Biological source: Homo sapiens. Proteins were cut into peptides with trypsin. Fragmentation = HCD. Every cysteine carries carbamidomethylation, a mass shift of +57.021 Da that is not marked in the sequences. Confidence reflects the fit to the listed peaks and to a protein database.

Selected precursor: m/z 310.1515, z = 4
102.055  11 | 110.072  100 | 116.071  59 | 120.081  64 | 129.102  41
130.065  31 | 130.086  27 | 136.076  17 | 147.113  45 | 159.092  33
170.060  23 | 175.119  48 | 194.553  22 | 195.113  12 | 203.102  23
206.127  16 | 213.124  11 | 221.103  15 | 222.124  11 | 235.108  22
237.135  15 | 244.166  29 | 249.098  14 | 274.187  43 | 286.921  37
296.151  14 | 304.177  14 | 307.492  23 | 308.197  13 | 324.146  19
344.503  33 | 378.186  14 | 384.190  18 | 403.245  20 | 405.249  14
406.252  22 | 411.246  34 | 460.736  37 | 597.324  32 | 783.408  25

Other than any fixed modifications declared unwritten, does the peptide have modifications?
No, none to report.

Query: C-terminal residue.
R (arginine).

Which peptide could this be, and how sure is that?
1. STEHWWHVR (confident, 99%)

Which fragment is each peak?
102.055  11 imm(E) | 110.072  100 imm(H) | 116.071  59 unassigned | 120.081  64 unassigned | 129.102  41 unassigned
130.065  31 unassigned | 130.086  27 unassigned | 136.076  17 unassigned | 147.113  45 unassigned | 159.092  33 imm(W)
170.060  23 unassigned | 175.119  48 y1 | 194.553  22 unassigned | 195.113  12 unassigned | 203.102  23 unassigned
206.127  16 y3++ | 213.124  11 unassigned | 221.103  15 unassigned | 222.124  11 unassigned | 235.108  22 unassigned
237.135  15 unassigned | 244.166  29 unassigned | 249.098  14 unassigned | 274.187  43 y2 | 286.921  37 unassigned
296.151  14 unassigned | 304.177  14 unassigned | 307.492  23 y6+++ | 308.197  13 unassigned | 324.146  19 unassigned
344.503  33 unassigned | 378.186  14 unassigned | 384.190  18 y8+++ | 403.245  20 unassigned | 405.249  14 unassigned
406.252  22 unassigned | 411.246  34 y3 | 460.736  37 y6++ | 597.324  32 y4 | 783.408  25 y5